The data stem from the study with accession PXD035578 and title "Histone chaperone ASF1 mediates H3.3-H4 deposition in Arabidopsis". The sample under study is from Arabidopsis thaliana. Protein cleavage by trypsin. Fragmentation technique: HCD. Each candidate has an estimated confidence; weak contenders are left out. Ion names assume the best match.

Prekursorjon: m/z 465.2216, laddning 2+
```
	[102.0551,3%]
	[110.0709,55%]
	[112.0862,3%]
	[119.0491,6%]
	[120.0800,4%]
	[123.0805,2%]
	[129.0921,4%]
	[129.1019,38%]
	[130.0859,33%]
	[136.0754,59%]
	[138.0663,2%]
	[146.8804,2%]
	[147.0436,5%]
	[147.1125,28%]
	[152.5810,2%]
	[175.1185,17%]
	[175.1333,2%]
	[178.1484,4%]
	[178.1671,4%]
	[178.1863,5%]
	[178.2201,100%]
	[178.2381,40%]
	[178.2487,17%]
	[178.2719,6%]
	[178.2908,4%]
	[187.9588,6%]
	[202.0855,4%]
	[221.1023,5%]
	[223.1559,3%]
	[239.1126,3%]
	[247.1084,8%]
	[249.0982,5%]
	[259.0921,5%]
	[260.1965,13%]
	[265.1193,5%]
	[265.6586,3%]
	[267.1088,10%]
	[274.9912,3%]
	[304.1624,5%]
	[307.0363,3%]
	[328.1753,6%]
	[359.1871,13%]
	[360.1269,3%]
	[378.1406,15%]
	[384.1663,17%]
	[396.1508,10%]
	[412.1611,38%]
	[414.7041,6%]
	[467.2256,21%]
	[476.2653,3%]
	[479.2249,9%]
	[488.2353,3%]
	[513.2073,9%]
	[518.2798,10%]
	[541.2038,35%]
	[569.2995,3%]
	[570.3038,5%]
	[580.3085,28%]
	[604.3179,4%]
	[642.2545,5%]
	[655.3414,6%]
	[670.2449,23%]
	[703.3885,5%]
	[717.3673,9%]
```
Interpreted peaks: 147.1125 -> y1 +K | 260.1965 -> y2 +L | 518.2798 -> y4 +EE | 655.3414 -> y5 +H | 328.1753 -> y5++ | 412.1611 -> b3 +[Gln->pyro-Glu]-QYH | 541.2038 -> b4 +E | 670.2449 -> b5 +E | 129.1019 -> y1-H2O | 130.0859 -> y1-NH3 | 247.1084 -> a2 | 384.1663 -> a3 | 513.2073 -> a4 | 642.2545 -> a5 | 239.1126 -> int. HE-CO | 249.0982 -> int. HE-H2O | 259.0921 -> int. EE | 267.1088 -> int. HE | 378.1406 -> int. HEE-H2O | 396.1508 -> int. HEE | 102.0551 -> imm. E | 110.0709 -> imm. H | 136.0754 -> imm. Y
Suggested sequence: [Gln->pyro-Glu]-QYHEELK - 95%
Mods: cyclisation to pyroglutamate on the N-terminus; Molecular formula: C42H60N10O14; Precursor error: -0.4 ppm; Cleavages seen: 5 of 6; Neutral mass: 928.429 Da; Residues the ladder does not order: Q1-Y2